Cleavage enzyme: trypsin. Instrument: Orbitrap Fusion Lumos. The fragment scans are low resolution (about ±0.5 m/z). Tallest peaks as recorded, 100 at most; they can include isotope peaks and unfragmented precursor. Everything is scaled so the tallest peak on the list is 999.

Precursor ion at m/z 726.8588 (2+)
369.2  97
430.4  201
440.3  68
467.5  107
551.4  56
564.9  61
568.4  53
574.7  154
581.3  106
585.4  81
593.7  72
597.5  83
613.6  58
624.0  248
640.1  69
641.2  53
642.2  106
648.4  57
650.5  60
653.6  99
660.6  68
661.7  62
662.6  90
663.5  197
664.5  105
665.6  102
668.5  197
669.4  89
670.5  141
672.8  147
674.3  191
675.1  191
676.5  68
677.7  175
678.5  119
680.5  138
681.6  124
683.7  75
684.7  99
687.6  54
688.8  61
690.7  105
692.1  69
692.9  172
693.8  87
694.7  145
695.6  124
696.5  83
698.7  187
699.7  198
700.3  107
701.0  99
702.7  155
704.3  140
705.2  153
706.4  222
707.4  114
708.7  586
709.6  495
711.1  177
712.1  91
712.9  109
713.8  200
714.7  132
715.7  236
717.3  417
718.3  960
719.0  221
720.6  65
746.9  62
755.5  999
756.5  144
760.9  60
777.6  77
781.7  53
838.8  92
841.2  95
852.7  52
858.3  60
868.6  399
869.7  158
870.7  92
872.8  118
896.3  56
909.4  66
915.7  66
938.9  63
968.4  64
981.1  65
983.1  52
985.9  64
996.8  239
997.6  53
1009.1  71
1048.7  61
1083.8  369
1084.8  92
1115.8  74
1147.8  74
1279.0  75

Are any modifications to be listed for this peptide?
Negative.

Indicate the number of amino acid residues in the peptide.
The peptide has 13 residues.

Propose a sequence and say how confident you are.
1. LGAQSQISSNEYR (secure, 99%)

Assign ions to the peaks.
467.5 is y3, 581.3 is y4, 642.2 is y11^2, 650.5 is y5-H2O, 668.5 is y5, 669.4 is y5 13C, 680.5 is b7-H2O, 698.7 is b7, 718.3 is prec-H2O^2, 755.5 is y6, 756.5 is y6 13C, 868.6 is y7, 869.7 is y7 13C, 996.8 is y8, 997.6 is y8 13C, 1083.8 is y9, 1084.8 is y9 13C, 1115.8 is b11

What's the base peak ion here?
mz=755.5; ion=y6; description=the last 6 residues (SSNEYR), charge 1+